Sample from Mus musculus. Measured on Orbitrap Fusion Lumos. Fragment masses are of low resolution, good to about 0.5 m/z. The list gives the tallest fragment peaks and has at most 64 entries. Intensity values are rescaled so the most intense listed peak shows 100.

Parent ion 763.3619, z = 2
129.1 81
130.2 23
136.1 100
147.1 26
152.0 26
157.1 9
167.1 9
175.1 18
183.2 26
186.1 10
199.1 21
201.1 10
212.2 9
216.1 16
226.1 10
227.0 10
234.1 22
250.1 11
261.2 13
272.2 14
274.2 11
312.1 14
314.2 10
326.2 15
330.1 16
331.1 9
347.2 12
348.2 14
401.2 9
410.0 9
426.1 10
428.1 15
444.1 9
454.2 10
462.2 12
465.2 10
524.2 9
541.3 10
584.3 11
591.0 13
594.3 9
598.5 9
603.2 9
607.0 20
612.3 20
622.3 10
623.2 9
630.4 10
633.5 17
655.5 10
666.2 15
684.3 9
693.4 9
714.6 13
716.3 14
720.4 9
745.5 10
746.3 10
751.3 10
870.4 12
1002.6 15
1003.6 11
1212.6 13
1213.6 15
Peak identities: y1 at 147.1 | y2 at 234.1 | y3 at 347.2 | y4 at 462.2 | y10 at 1213.6 | b2 at 216.1 | b5 at 541.3 | y1-H2O at 129.1 | y9-H3PO4 at 1002.6 | y11-H3PO4 at 1212.6 | b2-NH3 at 199.1 | b5-NH3 at 524.2 | precursor-H3PO4²⁺ at 714.6 | y9-H3PO4+i at 1003.6
Interpretation: SKPLDQS(ph)VEDLSK (0.99)
Chemical formula: C61H105N16O27P | Explained intensity: 28% | Cleavages seen: 7 of 12 | Protein match: Formin-like protein 1 (Fmnl1, Q9JL26) | Protein's organism: Mus musculus | Precursor neutral mass: 1524.709 Da | Residues whose order the peaks leave open: S1-K2, L4-D5, Q6-E9